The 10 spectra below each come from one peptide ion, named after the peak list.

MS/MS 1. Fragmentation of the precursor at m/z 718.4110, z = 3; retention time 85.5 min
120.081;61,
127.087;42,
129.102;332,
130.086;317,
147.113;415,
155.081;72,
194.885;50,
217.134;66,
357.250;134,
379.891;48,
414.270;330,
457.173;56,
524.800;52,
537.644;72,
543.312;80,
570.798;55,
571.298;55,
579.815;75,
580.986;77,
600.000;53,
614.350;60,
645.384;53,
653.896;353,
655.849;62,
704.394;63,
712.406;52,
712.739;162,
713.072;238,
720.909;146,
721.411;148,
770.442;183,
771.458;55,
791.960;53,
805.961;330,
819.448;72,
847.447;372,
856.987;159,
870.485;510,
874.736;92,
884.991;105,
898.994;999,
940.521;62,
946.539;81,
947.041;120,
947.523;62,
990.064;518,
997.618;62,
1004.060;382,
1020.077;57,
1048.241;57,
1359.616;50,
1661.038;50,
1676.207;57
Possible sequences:
- PFARFVEPGRVALVAEGPLK 90%
Modifications: none | Formula: C101H161N27O25 | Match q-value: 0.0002 | Protein match: Large ribosomal subunit protein eL14 (LOC113496656, A0A7E5VUD1) | Protein's organism: Trichoplusia ni
Explained peaks:
ion	m/z
b17^2+	898.994
b16^2+	870.485
y1	147.113
b19^2+	1004.060
b7	847.447
y13^2+	653.896
y1-18	129.102
y4	414.270
b15^2+	805.961
y1-17	130.086
p-17^3+ 13C	713.072
b14^2+	770.442
p-17^3+	712.739
b13^2+ 13C	721.411
b13^2+	720.909
y3	357.250
y18-17^2+ 13C	947.041
y18-17^2+	946.539
y5	543.312
internal PG	155.081
a7	819.448
a2	217.134
b12-17^2+	655.849
b18^2+	947.523
immonium F	120.081
y6	614.350
y19-17^2+	1020.077
b10-17^2+ 13C	571.298
b10-17^2+	570.798
y13-17^2+	645.384
p-18^3+	712.406
internal PG-28	127.087

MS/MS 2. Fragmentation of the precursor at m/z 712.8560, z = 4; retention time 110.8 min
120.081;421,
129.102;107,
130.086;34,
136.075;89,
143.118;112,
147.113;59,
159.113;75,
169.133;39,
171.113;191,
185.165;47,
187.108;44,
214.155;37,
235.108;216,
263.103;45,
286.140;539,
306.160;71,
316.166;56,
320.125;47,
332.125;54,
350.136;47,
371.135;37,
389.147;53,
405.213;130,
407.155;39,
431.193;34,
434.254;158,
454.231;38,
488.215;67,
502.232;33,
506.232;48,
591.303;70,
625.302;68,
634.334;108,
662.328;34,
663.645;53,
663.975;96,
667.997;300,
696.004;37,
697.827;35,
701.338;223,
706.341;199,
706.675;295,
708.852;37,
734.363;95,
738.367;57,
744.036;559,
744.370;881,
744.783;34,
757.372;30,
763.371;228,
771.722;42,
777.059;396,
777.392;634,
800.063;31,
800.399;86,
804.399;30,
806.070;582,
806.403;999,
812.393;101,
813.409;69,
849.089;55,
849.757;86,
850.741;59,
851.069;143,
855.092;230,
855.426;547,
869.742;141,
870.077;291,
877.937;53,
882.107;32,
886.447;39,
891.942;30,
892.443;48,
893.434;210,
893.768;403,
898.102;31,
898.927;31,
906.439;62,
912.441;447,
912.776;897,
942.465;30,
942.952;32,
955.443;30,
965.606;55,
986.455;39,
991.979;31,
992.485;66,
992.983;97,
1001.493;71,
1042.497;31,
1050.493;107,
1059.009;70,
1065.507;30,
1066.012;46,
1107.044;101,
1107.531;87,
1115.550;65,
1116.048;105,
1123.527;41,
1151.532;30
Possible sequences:
- LGDFSVIDTEFSSIRERFDAEMRK 99%
Modifications: none | Formula: C124H194N34O41S | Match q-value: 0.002
Explained peaks:
ion	m/z
y20^3+ 13C	806.403
y23^3+ 13C	912.776
y18^3+ 13C	744.370
y19^3+ 13C	777.392
y20^3+	806.070
y18^3+	744.036
y21^3+ 13C	855.426
b3	286.140
y23^3+	912.441
immonium F	120.081
y22^3+ 13C	893.768
y19^3+	777.059
y16^3+	667.997
y17^3+ 13C	706.675
y21^3+	855.092
y22^3+	893.434
y17^3+	706.341
b2	171.113
y3	434.254
a2	143.118
y5	634.334
y1-18	129.102
y17-17^2+	1050.493
y18^2+ 13C	1116.048
y18-17^2+	1107.044
y16-17^2+	992.983
y16^2+	1001.493
y17^2+	1059.009
y14^3+	591.303
y16-18^2+	992.485
y18^2+	1115.550
y1	147.113
internal AEM	332.125
y14-17^2+	877.937
internal GDF	320.125
internal DFS	350.136
internal GDFS	407.155
y14^2+	886.447
y1-17	130.086
b5-18	502.232
y15-17^2+	942.465
y13-17^2+	804.399

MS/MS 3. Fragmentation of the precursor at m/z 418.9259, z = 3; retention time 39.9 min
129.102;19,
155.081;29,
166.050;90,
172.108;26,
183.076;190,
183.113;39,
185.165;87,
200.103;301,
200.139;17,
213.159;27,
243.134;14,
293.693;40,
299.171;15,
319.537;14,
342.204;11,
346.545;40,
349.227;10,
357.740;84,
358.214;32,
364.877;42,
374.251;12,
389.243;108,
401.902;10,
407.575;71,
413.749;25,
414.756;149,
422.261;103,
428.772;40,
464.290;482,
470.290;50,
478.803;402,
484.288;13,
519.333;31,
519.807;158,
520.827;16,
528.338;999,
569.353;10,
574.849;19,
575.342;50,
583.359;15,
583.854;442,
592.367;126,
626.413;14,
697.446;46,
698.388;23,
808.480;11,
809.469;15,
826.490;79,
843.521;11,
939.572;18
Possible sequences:
- AQVIEALRRAK 99%
Modifications: none | Formula: C54H99N19O15 | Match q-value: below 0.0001 | Protein match: Large ribosomal subunit protein uL16 (LOC113504531, A0A7E5WQP8) | Protein's organism: Trichoplusia ni
Explained peaks:
ion	m/z
y9^2+	528.338
y10-17^2+	583.854
y8^2+	478.803
b2	200.103
b2-17	183.076
y10^2+	592.367
y7^2+	422.261
internal VI-28	185.165
y6^2+	357.740
y7-17	826.490
y8-17^2+	470.290
y6-17	697.446
y9-18^2+	519.333
internal VI	213.159
a2	172.108
y7-17^2+	413.749
y1-18	129.102
y8-17	939.572
y2-18	200.139
y10-18^2+	583.359
b3	299.171
y8^3+	319.537
internal IE	243.134
y5-17	626.413
y3	374.251
internal VIE	342.204
y7	843.521
y6-17^2+	349.227

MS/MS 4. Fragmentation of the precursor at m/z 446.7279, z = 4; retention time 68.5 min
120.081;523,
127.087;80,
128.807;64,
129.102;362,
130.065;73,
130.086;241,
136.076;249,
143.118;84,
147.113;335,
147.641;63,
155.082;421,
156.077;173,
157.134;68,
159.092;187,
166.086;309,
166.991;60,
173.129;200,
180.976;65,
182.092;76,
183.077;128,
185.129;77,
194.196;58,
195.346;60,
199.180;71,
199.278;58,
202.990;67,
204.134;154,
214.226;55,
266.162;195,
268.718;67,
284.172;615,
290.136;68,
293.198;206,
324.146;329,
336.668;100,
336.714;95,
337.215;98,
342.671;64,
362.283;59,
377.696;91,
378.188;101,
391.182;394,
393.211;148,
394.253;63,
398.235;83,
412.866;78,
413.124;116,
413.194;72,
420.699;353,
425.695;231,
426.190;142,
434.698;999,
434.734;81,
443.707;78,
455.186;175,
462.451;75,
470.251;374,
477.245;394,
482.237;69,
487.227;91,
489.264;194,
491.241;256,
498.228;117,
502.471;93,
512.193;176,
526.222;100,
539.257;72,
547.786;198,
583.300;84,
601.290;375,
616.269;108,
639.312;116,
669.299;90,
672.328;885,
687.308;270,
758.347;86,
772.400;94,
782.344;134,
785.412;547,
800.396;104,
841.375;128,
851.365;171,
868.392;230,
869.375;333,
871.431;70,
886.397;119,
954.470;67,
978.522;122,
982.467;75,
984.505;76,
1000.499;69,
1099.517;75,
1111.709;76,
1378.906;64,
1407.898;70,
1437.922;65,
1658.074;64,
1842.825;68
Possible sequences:
- QAAERENSILAMWHK 99%
Modifications: none | Formula: C77H122N24O23S | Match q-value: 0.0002 | Protein match: Protein purity of essence (LOC113494523, A0A7E5VK81) | Protein's organism: Trichoplusia ni
Explained peaks:
ion	m/z
b8-18^2+	434.698
y5	672.328
y2	284.172
y6	785.412
b7-18^2+	391.182
y4	601.290
y3	470.251
y1-18	129.102
y1	147.113
b8-17	869.375
internal WH	324.146
b9-18^2+	491.241
y1-17	130.086
b8-18	868.392
b10-18^2+	547.786
y2-18	266.162
immonium W	159.092
internal MWH	455.186
y6^2+	393.211
b7-17	782.344
b2-17	183.077
b8	886.397
y5^2+	336.668
internal AMWH	526.222
internal RENS	487.227
b11-18^2+	583.300
b8^2+	443.707
internal LA	185.129
b2-18	182.092
b9-17	982.467
b5-17	539.257
internal LA-28	157.134

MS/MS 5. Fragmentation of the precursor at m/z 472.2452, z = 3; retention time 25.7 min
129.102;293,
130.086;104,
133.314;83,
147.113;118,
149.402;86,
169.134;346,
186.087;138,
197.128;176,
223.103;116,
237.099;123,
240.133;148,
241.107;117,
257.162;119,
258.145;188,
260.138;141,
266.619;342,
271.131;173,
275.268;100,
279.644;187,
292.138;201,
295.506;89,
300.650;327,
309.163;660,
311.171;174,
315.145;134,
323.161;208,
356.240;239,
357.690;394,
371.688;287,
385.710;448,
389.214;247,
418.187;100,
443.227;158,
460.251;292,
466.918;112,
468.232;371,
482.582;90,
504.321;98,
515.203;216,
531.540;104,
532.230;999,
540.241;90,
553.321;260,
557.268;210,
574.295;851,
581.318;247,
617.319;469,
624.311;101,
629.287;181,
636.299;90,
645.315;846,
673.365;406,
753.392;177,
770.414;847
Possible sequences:
- NM(+15.99)RNIPVNANQK 99%
Modifications: oxidation on M2 | Formula: C57H99N21O19S | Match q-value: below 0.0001 | Protein match: BRCA2-interacting transcriptional repressor EMSY (LOC113493186, A0A7E5VEX5) | Protein's organism: Trichoplusia ni
Explained peaks:
ion	m/z
b4	532.230
y5	574.295
y7	770.414
b5	645.315
a5	617.319
y7^2+	385.710
y6	673.365
b4-64	468.232
internal PV-28	169.134
b4^2+	266.619
y1-18	129.102
y4	460.251
b6^2+	371.688
b5-64	581.318
y3	389.214
b4-17	515.203
y5-17	557.268
b5^2+	323.161
y2-17	258.145
y7-17	753.392
internal PV	197.128
internal PVN	311.171
y4-17	443.227
internal NA	186.087
y2-18	257.162
y1	147.113
y1-17	130.086
internal PVNANQ	624.311
b3	418.187

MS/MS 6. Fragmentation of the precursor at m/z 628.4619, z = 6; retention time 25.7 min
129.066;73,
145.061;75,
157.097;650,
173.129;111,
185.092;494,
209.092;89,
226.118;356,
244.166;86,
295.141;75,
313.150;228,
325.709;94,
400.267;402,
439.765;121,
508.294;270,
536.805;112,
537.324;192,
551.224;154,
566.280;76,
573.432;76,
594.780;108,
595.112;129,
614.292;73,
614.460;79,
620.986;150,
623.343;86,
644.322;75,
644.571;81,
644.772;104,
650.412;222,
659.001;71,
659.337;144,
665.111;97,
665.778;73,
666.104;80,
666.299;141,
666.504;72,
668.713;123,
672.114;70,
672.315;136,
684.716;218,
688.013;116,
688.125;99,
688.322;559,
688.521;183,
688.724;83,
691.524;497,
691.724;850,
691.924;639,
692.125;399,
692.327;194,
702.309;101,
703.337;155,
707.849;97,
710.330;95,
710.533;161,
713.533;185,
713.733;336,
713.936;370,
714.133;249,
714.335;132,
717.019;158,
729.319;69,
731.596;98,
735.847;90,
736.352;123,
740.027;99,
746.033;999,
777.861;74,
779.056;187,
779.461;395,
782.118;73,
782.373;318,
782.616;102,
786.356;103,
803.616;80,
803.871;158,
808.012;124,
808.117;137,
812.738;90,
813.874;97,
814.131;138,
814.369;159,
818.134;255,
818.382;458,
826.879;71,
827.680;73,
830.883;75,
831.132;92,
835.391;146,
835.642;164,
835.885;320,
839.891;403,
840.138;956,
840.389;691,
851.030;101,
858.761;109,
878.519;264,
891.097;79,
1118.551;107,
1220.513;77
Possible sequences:
- SPQPSGSGQDHDHTVSSSNSGRSESNAGHVELHPRK 90%
Modifications: none | Formula: C151H237N55O59 | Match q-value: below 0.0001 | Protein match: Ankyrin repeat domain-containing protein 11 isoform X1 (LOC113494010, A0A7E5VHW3) | Protein's organism: Trichoplusia ni
Explained peaks:
ion	m/z
y21^3+	746.033
a2	157.097
b2	185.092
y3	400.267
y6	779.461
y8^2+	508.294
y7	878.519
b3	313.150
y5	650.412
y4	537.324
y22^3+	779.056
y20^3+	717.019
y17^3+	620.986
y18^3+ 13C	659.337
b24^3+	808.012
y7^2+	439.765
y19^3+	688.013
y9^2+	536.805
y21^2+	1118.551
y5^2+	325.709
y23^3+	812.738
b3-18	295.141
b13^2+	665.778
y18^3+	659.001

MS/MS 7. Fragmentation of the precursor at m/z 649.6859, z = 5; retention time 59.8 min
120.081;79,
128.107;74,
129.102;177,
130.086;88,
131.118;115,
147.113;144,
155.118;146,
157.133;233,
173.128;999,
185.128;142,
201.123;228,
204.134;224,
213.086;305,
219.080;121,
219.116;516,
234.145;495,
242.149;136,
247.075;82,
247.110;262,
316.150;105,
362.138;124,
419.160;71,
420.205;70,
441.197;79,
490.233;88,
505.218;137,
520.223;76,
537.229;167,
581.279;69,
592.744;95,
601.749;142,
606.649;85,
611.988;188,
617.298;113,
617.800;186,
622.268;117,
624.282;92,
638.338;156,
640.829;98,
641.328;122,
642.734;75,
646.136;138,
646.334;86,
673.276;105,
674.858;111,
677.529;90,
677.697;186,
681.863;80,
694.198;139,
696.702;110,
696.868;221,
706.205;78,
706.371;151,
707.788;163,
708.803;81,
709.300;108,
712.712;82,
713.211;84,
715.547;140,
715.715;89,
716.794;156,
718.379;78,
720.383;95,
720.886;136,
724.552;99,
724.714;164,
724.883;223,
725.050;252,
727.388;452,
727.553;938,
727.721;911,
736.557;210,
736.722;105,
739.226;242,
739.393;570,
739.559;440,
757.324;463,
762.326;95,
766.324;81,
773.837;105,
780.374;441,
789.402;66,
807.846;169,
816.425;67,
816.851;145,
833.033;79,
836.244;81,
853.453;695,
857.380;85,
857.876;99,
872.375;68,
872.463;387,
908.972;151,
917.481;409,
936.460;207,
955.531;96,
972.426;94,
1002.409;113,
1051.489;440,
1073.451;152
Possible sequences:
- TVDMFSPEREHSESVPDVEAGDAHSDADSK 90%
Modifications: none | Formula: C133H202N38O55S | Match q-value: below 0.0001 | Protein match: Splicing factor, arginine/serine-rich 15 isoform X1 (LOC113505932, A0A7E5WVQ1) | Protein's organism: Trichoplusia ni
Explained peaks:
ion	m/z
a2	173.128
y2	234.145
y15^2+	757.324
b2	201.123
y1-18	129.102
b14-18^2+	807.846
y11^2+	537.229
y11	1073.451
b14^2+	816.851
y1	147.113
y12^2+	601.749
y15^3+	505.218
y6	622.268
y10	1002.409
b3	316.150
b15-17^2+	857.876
y12-18^2+	592.744
b17^2+	972.426
y1-17	130.086
b15-18^2+	857.380
internal PDVE	441.197
immonium F	120.081
y4	420.205

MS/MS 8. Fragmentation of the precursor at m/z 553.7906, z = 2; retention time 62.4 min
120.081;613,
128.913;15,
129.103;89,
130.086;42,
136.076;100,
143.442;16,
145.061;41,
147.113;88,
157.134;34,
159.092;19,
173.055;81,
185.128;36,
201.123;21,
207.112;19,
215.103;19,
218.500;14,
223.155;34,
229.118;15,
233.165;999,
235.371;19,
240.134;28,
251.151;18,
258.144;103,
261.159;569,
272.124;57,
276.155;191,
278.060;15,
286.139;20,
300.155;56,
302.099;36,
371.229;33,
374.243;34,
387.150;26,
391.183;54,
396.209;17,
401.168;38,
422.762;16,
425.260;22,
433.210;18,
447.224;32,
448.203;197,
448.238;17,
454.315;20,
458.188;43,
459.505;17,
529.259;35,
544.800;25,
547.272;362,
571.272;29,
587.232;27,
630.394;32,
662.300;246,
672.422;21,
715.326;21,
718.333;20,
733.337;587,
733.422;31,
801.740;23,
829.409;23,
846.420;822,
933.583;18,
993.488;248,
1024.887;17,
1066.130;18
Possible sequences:
- IFIADVGDEK 99%
Modifications: none | Formula: C50H79N11O17 | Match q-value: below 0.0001 | Protein match: Saccharopine dehydrogenase-like oxidoreductase (LOC113496382, A0A7E5VSQ4) | Protein's organism: Trichoplusia ni
Explained peaks:
ion	m/z
a2	233.165
y8	846.420
immonium F	120.081
y7	733.337
b2	261.159
y5	547.272
y9	993.488
y6	662.300
y4	448.203
y2	276.155
y2-18	258.144
y1-18	129.103
y1	147.113
internal GD	173.055
internal DVG	272.124
internal IAD	300.155
y3	391.183
y1-17	130.086
internal GD-28	145.061
internal VGDE	401.168
internal IA	185.128
internal GDE	302.099
y5-18	529.259
internal IA-28	157.134
b3	374.243
internal FIAD	447.224
internal DVGD	387.150
y7-18	715.326
internal ADV	286.139
internal DV	215.103

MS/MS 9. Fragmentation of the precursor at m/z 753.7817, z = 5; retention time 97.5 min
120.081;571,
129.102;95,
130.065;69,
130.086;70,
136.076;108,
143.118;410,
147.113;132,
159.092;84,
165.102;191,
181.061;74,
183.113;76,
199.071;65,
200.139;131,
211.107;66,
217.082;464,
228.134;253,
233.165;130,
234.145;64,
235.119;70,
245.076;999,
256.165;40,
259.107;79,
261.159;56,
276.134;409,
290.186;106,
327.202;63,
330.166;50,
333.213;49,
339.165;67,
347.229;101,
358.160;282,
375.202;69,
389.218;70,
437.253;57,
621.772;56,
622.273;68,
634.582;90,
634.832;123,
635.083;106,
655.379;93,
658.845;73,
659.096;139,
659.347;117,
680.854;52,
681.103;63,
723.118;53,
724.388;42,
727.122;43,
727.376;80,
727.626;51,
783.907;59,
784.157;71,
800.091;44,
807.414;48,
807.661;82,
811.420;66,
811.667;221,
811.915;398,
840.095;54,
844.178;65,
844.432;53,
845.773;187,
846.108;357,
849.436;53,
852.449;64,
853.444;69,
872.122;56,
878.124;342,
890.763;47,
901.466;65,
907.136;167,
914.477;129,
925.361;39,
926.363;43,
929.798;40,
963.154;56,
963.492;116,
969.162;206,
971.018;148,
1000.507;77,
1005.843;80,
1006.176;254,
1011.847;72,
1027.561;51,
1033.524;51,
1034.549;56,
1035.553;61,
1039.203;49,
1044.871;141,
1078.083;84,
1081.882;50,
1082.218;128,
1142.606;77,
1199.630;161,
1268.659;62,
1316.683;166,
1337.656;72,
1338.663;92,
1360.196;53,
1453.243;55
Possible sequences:
- DEIFQVQWSPHNETILASSGTDRRLHVWDLSK 99%
Modifications: none | Formula: C167H254N48O52 | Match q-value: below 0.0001 | Protein match: Probable histone-binding protein Caf1 (LOC113509042, A0A7E5X604) | Protein's organism: Trichoplusia ni
Explained peaks:
ion	m/z
b2	245.076
immonium F	120.081
a2	217.082
internal FQ	276.134
y22^3+ 13C	846.108
y23^3+	878.124
b3	358.160
internal QV	228.134
y25^3+	969.162
y22^3+	845.773
y24^3+	907.136
y23^2+	1316.683
y21^2+	1199.630
y17^2+	971.018
y27^3+	1044.871
y1	147.113
internal QV-28	200.139
internal IF-28	233.165
y16^2+	914.477
y3	347.229
y1-18	129.102
y10^2+	655.379
y19^2+	1078.083
immonium W	159.092
y20^2+	1142.606
y26^3+	1011.847
y1-17	130.086
internal PH	235.119
internal IFQ	389.218
internal FQV	375.202
y2	234.145
y10^3+	437.253
internal IF	261.159
y25^2+	1453.243
y24^2+	1360.196
y18^2+	1027.561
a3	330.166
y21^3+	800.091

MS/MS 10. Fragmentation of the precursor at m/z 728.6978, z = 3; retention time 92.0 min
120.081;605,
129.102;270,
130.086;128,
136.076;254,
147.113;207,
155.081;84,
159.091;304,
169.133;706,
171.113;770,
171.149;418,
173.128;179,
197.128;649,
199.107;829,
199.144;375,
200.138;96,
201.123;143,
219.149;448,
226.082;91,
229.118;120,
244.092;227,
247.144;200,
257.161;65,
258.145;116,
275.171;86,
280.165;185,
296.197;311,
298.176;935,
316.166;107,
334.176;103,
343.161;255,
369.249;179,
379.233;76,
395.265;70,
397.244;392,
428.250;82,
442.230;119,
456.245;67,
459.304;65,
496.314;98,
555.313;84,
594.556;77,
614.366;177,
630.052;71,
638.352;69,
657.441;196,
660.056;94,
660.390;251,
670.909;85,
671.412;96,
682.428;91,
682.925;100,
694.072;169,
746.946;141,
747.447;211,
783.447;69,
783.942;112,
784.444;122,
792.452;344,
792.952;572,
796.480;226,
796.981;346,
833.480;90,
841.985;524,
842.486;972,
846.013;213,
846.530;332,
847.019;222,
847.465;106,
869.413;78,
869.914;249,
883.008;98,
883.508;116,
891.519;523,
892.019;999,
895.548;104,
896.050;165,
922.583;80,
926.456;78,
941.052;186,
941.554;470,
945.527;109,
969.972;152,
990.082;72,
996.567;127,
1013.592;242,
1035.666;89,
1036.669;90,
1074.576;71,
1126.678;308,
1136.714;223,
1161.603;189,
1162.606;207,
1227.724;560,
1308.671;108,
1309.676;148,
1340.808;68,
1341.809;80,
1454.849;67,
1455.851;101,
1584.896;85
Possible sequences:
- VFSIGENEFSEVC(+57.02)NLRVGK 90%
Modifications: carbamidomethylation on C13 | Formula: C95H150N26O31S | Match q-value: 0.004 | Protein match: GATOR2 complex protein WDR24 (LOC113502209, A0A7E5WFI7) | Protein's organism: Trichoplusia ni
Explained peaks:
ion	m/z
immonium F	120.081
a2	219.149
y1-18	129.102
y1	147.113
y10 13C	1162.606
b2	247.144
y10	1161.603
y11 13C	1309.676
y1-17	130.086
y8	945.527
y11	1308.671
b3-18	316.166
b3	334.176
y15^2+	869.413
y9	1074.576
y4	459.304

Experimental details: Sample organism: Trichoplusia ni. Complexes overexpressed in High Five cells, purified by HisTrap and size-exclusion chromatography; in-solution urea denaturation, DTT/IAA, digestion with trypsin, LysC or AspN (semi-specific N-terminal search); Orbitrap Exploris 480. The sample: strain: High Five cells; material: purified recombinant human UBR4/KCMF1/CALM1 complex with copurified insect proteins; extract: HisTrap affinity and size-exclusion purification. The peptides result from digestion with trypsin. Precursors were fragmented using HCD; instrument: Orbitrap Exploris 480.